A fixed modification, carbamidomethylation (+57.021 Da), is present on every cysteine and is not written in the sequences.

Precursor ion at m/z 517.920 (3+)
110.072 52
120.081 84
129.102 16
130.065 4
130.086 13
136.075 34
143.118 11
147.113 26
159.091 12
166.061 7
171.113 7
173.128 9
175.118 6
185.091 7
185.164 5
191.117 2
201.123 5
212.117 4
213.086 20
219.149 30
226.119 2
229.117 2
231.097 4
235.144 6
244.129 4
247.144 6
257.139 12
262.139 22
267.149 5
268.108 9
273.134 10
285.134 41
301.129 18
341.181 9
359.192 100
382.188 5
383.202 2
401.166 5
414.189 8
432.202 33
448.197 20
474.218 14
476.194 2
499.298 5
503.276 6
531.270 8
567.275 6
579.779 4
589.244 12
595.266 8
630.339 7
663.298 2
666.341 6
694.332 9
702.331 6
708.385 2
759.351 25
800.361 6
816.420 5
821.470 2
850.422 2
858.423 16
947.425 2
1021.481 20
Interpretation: VFFHYVGLDDPDK, confident, 99%
Molecular formula: C74H102N16O21
Theoretical neutral mass: 1550.7405 Da
Backbone bonds with an ion: 11 of 12
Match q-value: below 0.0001
Precursor neutral mass: 1550.738 Da
Marked peaks:
110.07,immonium H
120.08,immonium F
129.10,y1-H2O+
130.09,y1-NH3+
136.08,immonium Y
143.12,int. GL-CO
147.11,y1+
171.11,int. GL
185.09,int. DP-CO
201.12,int. LD-CO
213.09,int. DP
219.15,a2+
229.12,int. LD
244.13,y2-H2O+
247.14,b2+
257.14,int. FH-CO
262.14,y2+
273.13,int. HY-CO
285.13,int. FH
301.13,int. HY
341.18,y3-H2O+
359.19,y3+
401.17,int. GLDD
432.20,int. FFH
448.20,int. FHY
474.22,y4+
503.28,a4+
531.27,b4+
579.78,y10++
589.24,y5+
595.27,int. FFHY
666.34,a5+
694.33,b5+
702.33,y6+
759.35,y7+
850.42,b7+
858.42,y8+
1021.48,y9+

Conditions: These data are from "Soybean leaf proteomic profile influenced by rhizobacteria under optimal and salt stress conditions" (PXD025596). Species of origin: Glycine max. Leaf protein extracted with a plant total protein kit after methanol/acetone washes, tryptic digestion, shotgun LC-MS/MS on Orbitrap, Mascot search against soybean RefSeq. Recorded for this sample: material: leaf; setting: growth chamber, vermiculite; time: 28 days after planting. Enzyme used for proteolysis: trypsin. For these measurements the instrument was Q Exactive HF.